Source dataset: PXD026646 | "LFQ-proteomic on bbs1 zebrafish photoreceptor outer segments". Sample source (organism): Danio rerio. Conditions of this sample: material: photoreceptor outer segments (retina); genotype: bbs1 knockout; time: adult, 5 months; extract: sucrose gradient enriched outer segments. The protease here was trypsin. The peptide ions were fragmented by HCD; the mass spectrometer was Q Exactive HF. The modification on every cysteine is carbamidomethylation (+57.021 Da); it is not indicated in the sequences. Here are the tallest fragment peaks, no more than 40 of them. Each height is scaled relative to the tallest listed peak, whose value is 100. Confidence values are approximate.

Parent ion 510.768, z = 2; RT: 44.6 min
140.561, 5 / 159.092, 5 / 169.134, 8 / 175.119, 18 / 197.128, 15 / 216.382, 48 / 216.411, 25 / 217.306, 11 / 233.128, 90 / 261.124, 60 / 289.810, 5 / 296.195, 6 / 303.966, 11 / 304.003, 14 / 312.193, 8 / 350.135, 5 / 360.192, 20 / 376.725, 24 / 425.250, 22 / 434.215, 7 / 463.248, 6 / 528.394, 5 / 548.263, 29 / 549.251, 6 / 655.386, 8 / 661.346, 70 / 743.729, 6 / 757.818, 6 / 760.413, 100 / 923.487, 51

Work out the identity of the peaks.
- y1, 175.119
- a2, 233.128
- b2, 261.124
- b3, 360.192
- y3, 434.215
- y4, 548.263
- y5, 661.346
- y6, 760.413
- y7, 923.487

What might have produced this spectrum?
PYVLNCVR, confident

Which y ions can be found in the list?
y1, y3, y4, y5, y6 and y7.

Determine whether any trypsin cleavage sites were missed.
Missed cleavages: none.

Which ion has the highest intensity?
The peak at m/z 760.413 comes from y6, that is, the last 6 residues (VLNCVR), charge 1+.